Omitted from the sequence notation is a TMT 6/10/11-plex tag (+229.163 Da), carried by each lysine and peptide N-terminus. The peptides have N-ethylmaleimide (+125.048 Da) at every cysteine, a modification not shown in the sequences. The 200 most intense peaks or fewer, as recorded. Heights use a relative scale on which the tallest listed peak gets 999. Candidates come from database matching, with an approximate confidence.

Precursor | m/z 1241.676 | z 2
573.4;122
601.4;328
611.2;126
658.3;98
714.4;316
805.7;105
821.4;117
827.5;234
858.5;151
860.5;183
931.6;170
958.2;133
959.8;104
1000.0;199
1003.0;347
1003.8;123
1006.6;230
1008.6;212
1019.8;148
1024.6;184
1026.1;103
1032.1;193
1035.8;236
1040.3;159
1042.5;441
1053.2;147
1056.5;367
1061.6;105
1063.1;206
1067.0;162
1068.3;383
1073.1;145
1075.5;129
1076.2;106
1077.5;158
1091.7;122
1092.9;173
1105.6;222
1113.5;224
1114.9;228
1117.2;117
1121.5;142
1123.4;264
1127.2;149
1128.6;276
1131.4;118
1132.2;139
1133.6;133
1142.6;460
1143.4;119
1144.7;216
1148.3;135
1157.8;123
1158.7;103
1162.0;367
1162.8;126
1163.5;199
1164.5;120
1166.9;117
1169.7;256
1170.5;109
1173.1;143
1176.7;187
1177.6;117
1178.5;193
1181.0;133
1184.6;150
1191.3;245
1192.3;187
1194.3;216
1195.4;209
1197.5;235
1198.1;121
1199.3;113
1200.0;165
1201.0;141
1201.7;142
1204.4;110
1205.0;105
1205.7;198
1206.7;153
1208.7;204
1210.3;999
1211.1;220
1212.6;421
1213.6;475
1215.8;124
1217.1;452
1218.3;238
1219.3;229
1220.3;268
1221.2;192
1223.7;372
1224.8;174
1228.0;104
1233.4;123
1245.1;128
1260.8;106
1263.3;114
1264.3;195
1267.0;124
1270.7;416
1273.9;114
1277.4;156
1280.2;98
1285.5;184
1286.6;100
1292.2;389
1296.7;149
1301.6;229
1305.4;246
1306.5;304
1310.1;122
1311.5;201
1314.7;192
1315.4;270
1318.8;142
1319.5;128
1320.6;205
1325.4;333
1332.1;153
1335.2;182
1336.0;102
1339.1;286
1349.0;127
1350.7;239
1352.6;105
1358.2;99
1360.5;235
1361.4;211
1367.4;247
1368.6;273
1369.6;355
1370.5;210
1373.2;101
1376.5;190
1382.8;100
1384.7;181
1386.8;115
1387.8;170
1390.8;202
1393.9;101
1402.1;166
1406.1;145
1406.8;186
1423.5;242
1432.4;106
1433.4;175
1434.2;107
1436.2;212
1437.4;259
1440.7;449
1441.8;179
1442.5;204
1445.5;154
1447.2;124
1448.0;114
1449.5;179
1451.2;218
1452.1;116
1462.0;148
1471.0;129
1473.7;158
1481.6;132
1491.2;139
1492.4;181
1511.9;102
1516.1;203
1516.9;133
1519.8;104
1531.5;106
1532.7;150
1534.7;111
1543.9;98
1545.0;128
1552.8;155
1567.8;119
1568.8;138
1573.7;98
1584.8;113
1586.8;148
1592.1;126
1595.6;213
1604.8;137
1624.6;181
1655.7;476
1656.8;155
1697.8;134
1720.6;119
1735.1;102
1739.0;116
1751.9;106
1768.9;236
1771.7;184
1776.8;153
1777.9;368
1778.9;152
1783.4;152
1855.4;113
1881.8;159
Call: QNEIISQAVCALLNSGGGVVR
Match confidence: 0.90
Modifications: only the fixed ones | Formula: C103[13C]4H181N30[15N]O34S | Intensity explained: 13% | Backbone bonds with an ion: 7 of 20 | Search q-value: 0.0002
Assignments:
- 1270.7: y12+
- 1369.6: y13+
- 1440.7: y14+
- 1568.8: y15+
- 1655.7: y16+
- 1768.9: y17+
- 601.4: b3+
- 714.4: b4+
- 827.5: b5+
- 1113.5: b8+
- 1212.6: b9+
- 1184.6: a9+
- 1024.6: b7-H2O+ or y11-H2O+
- 1042.5: y11+ or b7+
- 1370.5: y13+ isotope
- 1441.8: y14+ isotope
- 1656.8: y16+ isotope

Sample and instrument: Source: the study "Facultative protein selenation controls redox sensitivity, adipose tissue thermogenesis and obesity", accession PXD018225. This sample is of Mus musculus origin. Protease used: trypsin. Data were collected with CID fragmentation on LTQ Orbitrap Velos. Fragment tolerance: 0.5 m/z.